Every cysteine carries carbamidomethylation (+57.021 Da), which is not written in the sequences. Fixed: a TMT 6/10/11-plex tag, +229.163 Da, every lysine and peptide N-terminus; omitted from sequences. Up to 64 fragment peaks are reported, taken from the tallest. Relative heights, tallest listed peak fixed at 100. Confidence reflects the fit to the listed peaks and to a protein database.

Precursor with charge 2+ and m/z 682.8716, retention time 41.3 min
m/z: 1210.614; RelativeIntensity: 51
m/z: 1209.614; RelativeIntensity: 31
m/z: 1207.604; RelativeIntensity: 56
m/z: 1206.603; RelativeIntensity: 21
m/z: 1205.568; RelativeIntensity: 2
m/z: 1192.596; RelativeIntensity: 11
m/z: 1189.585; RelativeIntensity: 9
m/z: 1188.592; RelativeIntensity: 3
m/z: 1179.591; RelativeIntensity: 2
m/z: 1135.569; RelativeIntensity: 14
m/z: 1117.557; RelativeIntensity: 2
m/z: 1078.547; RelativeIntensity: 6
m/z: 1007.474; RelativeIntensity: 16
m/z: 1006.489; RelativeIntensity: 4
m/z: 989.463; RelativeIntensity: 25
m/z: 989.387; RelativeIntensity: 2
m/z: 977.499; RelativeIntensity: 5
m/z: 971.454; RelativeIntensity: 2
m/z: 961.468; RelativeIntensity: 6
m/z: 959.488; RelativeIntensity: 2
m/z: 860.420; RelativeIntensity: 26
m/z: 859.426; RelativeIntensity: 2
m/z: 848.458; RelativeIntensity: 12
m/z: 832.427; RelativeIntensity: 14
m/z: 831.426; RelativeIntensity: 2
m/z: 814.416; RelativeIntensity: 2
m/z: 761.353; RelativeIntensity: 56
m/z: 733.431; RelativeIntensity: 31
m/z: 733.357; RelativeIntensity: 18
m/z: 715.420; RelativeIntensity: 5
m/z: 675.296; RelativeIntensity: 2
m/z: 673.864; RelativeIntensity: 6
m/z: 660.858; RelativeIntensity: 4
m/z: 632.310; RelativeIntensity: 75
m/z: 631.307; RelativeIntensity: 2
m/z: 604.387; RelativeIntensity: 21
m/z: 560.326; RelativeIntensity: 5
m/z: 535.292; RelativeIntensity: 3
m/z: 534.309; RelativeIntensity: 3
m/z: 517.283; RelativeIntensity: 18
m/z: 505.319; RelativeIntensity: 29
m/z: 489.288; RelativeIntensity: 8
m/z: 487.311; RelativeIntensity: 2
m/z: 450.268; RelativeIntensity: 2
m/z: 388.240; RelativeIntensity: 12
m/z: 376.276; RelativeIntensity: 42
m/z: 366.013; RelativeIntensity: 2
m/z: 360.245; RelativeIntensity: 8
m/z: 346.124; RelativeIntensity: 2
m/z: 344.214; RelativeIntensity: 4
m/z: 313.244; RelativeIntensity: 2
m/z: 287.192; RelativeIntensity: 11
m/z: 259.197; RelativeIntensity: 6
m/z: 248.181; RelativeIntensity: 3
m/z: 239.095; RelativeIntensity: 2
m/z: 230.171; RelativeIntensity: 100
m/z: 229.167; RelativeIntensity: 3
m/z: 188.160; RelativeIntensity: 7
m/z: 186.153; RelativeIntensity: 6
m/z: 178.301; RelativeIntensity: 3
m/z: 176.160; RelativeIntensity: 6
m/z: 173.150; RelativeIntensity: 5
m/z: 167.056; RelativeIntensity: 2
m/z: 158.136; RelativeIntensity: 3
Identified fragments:
230.171 → whole tag
259.197 → a1
287.192 → b1
346.124 → int TED
360.245 → a2
376.276 → y1
388.240 → b2
487.311 → y2-18
489.288 → a3
505.319 → y2
517.283 → b3
604.387 → y3
632.310 → b4
673.864 → p-18^2
715.420 → y4-18
733.357 → a5
733.431 → y4
761.353 → b5
831.426 → y5-17
832.427 → a6
848.458 → y5
860.420 → b6
959.488 → y6-18
961.468 → a7
971.454 → b7-18
977.499 → y6
989.463 → b7
1078.547 → y7
Best match: GTEDEVEK
Match confidence: 99%
Modified residues: only the fixed ones | Chemical formula: C52[13C]8H99N11[15N]2O22 | Monoisotopic mass: 1363.7237 Da | Precursor mass error: +3.6 ppm | Matched intensity: 65% | Backbone bonds with an ion: 7 of 7 | Taxon: Mus musculus | Neutral mass: 1363.729 Da | Order not shown by the fragments: none

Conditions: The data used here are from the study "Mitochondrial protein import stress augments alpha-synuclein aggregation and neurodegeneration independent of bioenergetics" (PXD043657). Sample source (organism): Mus musculus. Sample conditions: material: spinal cord, Triton X-100 insoluble fraction; extract: 0.5% Triton X-100 insoluble fraction. The protein sample was treated with trypsin for digestion. Acquisition was done on Orbitrap Fusion Lumos.